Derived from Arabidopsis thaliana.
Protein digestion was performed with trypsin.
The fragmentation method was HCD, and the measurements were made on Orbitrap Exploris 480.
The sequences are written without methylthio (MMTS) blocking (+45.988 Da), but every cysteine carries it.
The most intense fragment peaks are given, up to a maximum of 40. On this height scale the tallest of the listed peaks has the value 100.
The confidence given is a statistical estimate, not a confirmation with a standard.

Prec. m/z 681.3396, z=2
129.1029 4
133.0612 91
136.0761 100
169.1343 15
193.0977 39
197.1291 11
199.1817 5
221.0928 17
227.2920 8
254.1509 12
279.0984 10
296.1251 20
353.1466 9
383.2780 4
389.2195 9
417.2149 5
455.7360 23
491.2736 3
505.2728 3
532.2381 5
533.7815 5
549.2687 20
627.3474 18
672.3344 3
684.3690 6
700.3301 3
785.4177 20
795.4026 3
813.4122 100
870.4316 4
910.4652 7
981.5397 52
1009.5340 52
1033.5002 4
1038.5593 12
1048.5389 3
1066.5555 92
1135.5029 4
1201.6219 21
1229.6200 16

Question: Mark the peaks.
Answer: y1 (133.06); y2 (296.13); y3 (353.15); y5 (549.27); y10 (1135.50); b3 (383.28); b5 (627.35); b6 (684.37); b7 (813.41); b8 (910.47); b8++ (455.74); b9 (1009.53); b9++ (505.27); b10 (1066.56); b10++ (533.78); b11 (1229.62); y2-NH3 (279.10); y5-NH3 (532.24); b7-H2O (795.40); b10-H2O (1048.54); a2 (199.18); a7 (785.42); a9 (981.54); a10 (1038.56); a11 (1201.62); precursor-H2O++ (672.33); internal PV-CO (169.13); internal GY-CO (193.10); internal PV (197.13); internal GY (221.09); internal PVG (254.15); internal PVGY (417.21); imm. Y (136.08)

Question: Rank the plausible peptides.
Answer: ILREDGEPVGYN
Posterior probability: 0.99

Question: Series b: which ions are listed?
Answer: b3, b5, b6, b7, b8, b9, b10 and b11.

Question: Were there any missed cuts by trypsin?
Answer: Count: 1. Location: after R3.